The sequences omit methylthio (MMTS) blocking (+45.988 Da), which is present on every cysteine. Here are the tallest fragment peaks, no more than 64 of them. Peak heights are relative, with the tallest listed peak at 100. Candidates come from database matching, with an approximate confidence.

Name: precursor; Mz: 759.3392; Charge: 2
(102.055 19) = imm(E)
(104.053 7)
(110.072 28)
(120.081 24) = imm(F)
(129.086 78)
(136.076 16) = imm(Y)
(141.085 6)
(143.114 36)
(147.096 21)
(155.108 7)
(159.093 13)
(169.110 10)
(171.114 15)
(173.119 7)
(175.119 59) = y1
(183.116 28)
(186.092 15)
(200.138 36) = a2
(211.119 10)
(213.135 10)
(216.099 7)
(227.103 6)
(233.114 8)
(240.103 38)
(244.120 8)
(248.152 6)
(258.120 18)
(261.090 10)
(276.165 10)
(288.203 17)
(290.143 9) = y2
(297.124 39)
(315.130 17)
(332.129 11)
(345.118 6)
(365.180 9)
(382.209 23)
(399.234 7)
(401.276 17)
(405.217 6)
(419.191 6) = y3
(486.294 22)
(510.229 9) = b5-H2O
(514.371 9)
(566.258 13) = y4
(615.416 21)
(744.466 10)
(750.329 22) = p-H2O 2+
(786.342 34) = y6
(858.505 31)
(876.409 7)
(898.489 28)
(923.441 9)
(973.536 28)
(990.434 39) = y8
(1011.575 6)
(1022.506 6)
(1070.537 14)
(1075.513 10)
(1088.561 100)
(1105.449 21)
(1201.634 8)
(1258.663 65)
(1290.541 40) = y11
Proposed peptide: QVGQDGFGYFEDR
Reliability: 99%
Molecular formula: C67H92N18O23; Theoretical neutral mass: 1516.6583 Da; Precursor mass error: +3.7 ppm; Matched intensity: 25%; Cleavages seen: 7 of 12; Protein: Glutamine synthetase (GSL, A0A1L1RZG8); Protein positions: 388-400; Organism: Gallus gallus; Precursor neutral mass: 1516.664 Da
Probably mixed in: EQGIDDNETLLLR, 2+, precursor 758.39. Ions: y2 288.203, b3 315.130, y4 514.371, y5 615.416, y6 744.466, y7 858.505, y8 973.536, y9 1088.561, y11 1258.663

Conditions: The biological material was derived from Gallus gallus. Conditions of this sample: strain: specific-pathogen-free White Leghorn; material: spleen; time: 4 days post-infection. Digestion protease: trypsin. The instrument in this experiment was Q Exactive.